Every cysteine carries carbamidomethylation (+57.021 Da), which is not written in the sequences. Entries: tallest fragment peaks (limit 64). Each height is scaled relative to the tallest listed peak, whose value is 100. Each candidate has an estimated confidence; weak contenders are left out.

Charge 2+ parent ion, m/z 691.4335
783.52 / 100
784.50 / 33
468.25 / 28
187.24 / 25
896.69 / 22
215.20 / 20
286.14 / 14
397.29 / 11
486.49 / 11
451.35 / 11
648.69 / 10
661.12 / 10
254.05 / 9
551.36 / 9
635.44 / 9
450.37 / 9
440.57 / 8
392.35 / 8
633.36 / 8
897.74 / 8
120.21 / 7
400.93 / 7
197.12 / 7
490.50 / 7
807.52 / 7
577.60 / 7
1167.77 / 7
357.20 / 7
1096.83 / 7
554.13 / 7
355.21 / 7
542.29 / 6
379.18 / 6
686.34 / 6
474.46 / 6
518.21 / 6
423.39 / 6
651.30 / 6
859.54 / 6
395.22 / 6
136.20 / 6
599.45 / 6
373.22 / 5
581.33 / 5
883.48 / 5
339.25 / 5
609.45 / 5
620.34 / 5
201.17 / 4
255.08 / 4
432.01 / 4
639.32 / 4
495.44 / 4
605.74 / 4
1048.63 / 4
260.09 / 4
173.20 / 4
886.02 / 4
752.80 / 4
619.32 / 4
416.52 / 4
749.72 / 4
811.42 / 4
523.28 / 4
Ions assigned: 474.46 -> y(3) +LWR, 686.34 -> y(5) +VL, 783.52 -> y(6) +P, 392.35 -> y(6)++, 896.69 -> y(7) +I, 1096.83 -> y(9) +SL, 1167.77 -> y(10) +A, 215.20 -> b(2) +TL, 286.14 -> b(3) +A, 373.22 -> b(4) +S, 486.49 -> b(5) +L, 599.45 -> b(6) +I, 197.12 -> b(2)-H2O, 355.21 -> b(4)-H2O, 468.25 -> b(5)-H2O, 581.33 -> b(6)-H2O, 187.24 -> a(2), 784.50 -> y(6) isotope, 897.74 -> y(7) isotope
Interpretation: TLASLIPVLLWR
How sure: very strong, 99%
Modifications: none; Theoretical neutral mass: 1380.8493 Da; Precursor error: +2.3 ppm; Explained intensity: 54%; Measured neutral mass: 1380.852 Da; Residues the ladder does not order: T1-L2, V8-L9, L10-R12

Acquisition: Organism of origin: Methylorubrum extorquens PA1. enzyme=trypsin. Fragmentation was carried out by HCD, with Orbitrap Fusion as the instrument. Low-resolution MS/MS; allow 0.5 m/z on fragment masses.